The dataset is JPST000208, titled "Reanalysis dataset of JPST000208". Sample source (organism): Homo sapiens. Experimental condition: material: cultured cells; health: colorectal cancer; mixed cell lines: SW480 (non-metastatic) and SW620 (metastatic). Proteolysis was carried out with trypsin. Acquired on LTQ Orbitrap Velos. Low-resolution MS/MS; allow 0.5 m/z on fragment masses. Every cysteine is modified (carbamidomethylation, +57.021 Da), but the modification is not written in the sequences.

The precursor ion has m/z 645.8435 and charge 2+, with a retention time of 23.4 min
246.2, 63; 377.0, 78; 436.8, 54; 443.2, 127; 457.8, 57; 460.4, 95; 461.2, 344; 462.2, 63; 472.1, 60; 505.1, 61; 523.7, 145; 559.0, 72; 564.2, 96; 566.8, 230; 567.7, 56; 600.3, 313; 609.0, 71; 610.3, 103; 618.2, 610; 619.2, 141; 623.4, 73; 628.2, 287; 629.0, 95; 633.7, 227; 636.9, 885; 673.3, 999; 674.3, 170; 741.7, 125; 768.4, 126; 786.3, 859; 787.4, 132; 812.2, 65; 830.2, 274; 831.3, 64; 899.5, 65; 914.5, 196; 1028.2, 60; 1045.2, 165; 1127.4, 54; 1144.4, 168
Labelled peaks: y2 246.2, y4 461.2, y6 673.3, y7 786.3, y8 914.5, y8^2+ 457.8, y10^2+ 566.8, b4 377.0, b5 505.1, b6 618.2, b8 830.2, b11 1144.4, y4-H2O 443.2, y7-H2O 768.4, b6-H2O 600.3, b8-H2O 812.2, b11-NH3 1127.4, y9^2+ or b10^2+ 523.7, b10 or y9 1045.2, p-H2O^2+ 636.9, y4 iso1 462.2, b6 iso1 619.2, y6 iso1 674.3, y7 iso1 787.4, b8 iso1 831.3
Likeliest peptide: SASMKLPDNTVK - confident
Modifications: none
Theoretical neutral mass: 1289.6649 Da
Mass error: +5.8 ppm
Bond coverage: 7 of 11
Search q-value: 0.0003
Protein: Ladinin-1 (LAD1, O00515)
Organism: Homo sapiens
Precursor neutral mass: 1289.672 Da